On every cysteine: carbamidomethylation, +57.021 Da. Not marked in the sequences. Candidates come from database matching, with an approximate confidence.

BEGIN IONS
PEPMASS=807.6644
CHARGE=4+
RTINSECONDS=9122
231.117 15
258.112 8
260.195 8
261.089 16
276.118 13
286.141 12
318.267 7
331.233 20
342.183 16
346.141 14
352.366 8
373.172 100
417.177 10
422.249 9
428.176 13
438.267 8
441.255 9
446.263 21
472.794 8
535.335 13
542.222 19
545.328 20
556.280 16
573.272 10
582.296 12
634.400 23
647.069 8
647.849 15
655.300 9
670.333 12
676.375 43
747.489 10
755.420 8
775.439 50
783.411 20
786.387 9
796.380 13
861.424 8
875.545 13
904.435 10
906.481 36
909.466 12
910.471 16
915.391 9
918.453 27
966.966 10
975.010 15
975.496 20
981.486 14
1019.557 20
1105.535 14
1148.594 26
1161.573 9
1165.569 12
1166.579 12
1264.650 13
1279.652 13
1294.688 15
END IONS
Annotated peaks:
| m/z | ion |
|---|---|
| 260.195 | y2 |
| 331.233 | y3 |
| 446.263 | y4 |
| 545.328 | y5 |
| 676.375 | y6 |
| 775.439 | y7 |
| 906.481 | y8 |
| 1019.557 | y9 |
| 1148.594 | y10 |
| 1279.652 | y11 |
| 422.249 | b4 |
| 535.335 | b5 |
| 634.400 | b6 |
| 747.489 | b7 |
| 875.545 | b8 |
| 1294.688 | b12 |
| 647.849 | b12^2+ |
| 861.424 | b16^2+ |
| 918.453 | b17^2+ |
| 975.010 | b18^2+ |
| 1161.573 | b21^2+ |
| 472.794 | b9-18^2+ |
| 909.466 | b17-18^2+ |
| 231.117 | internal MV |
| 261.089 | internal ME |
| 286.141 | internal VDA |
| 346.141 | internal MVD |
| 417.177 | internal MVDA |
| 428.176 | internal PTND |
| 542.222 | internal PTNDN |
| 655.300 | internal PTNDNL |
Suggested sequence: GKHVIVLQSTCAPTNDNLMELMVMVDALK (confidence 99%)
Calculated monoisotopic mass: 3226.6222 Da
Precursor error: +1.9 ppm
Share of listed intensity explained: 57%
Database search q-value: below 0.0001
Protein: Ribose-phosphate pyrophosphokinase (prs, Q1LRQ1)
Residues: 52-80
Organism: Cupriavidus metallidurans

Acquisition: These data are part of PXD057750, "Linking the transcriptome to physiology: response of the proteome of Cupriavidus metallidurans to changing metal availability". Source species: Cupriavidus metallidurans CH34. Recorded for this sample: medium: Tris-buffered mineral salt medium with sodium gluconate. Digested with trypsin. The instrument in this experiment was Orbitrap Exploris 480; ions were fragmented by HCD.